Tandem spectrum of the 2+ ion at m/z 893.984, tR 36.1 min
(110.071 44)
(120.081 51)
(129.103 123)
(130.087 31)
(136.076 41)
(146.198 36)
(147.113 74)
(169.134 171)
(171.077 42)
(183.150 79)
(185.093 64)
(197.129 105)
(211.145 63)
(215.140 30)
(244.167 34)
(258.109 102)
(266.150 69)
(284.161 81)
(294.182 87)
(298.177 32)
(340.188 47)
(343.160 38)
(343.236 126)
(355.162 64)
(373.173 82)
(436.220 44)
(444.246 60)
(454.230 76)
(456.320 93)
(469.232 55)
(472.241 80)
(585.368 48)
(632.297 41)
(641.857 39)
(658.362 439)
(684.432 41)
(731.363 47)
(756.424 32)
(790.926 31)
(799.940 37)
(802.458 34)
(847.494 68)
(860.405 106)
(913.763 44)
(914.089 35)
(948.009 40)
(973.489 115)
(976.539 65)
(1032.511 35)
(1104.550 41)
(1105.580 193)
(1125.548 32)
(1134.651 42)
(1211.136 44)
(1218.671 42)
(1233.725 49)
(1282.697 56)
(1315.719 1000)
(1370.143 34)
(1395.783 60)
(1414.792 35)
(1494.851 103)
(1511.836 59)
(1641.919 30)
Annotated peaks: 129.103 y1-18 | 130.087 y1-17 | 136.076 Y immonium | 147.113 y1 | 169.134 internal PV-28 | 171.077 b2-18 | 183.150 internal PI-28 | 185.093 internal SP | 197.129 internal PV | 211.145 internal PI | 258.109 b3-18 | 266.150 internal SPV-18 | 284.161 internal SPV | 340.188 internal PIE | 343.236 y3 | 355.162 b4-18 | 373.173 b4 | 444.246 a5 | 454.230 b5-18 | 456.320 y4 | 469.232 internal PIEE | 472.241 b5 | 585.368 y5 | 632.297 internal PIEEY | 658.362 y11^2+ | 684.432 y6 | 731.363 internal PIEEYV | 756.424 y13^2+ | 799.940 y14^2+ | 847.494 y7 | 976.539 y8 | 1105.580 y9 | 1218.671 y10 | 1315.719 y11 | 1414.792 y12 | 1511.836 y13
Top hit: TSSPVPIEEYVELPVK 0.99
Modifications: none
Chemical formula: C82H131N17O27
Calculated mass: 1785.9400 Da
Matched intensity: 74%
Bond coverage: 13 of 15
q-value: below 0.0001
Source protein: Cell division protein SepF (MMP1643, Q6LWR4)
Order not shown by the fragments: T1-S2, P14-V15
Probable second peptide in the scan: ALEQLVLTREELVFK/2 at m/z 894.53, with 294.182 y2 | 1134.651 y9 | 1233.725 y10 | 1282.697 b11 | 1395.783 b12 | 1494.851 b13 | 1641.919 b14

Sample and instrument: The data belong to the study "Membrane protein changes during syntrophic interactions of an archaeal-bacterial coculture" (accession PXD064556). Species in the dataset: Nitratidesulfovibrio vulgaris str. Hildenborough and Methanococcus maripaludis S2. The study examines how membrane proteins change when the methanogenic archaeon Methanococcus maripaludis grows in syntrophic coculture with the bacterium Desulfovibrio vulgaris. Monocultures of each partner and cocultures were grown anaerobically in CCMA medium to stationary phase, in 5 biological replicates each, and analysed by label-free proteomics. Sample conditions: treatment: monoculture; material: whole cells; medium: CCMA medium, anaerobic, 37 °C; time: stationary phase. Enzyme used for proteolysis: trypsin. Mass spectrometer: Orbitrap Exploris 480. Fragmentation method: HCD.